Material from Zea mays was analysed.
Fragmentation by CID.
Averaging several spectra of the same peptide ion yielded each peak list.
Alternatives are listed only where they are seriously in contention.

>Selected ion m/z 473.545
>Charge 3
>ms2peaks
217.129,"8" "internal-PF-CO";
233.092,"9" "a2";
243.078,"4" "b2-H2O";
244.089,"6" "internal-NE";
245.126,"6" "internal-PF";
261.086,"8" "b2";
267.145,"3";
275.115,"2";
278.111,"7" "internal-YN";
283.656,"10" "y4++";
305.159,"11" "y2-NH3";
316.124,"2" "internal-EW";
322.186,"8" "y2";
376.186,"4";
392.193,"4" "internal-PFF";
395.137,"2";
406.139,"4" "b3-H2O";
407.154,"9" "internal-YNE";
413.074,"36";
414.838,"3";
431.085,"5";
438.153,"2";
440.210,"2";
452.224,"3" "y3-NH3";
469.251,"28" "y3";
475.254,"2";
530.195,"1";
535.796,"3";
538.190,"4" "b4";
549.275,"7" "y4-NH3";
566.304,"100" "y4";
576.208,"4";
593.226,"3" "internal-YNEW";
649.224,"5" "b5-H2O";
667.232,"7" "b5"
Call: EMYNEWPFFR, almost certain
Intensity explained: 78%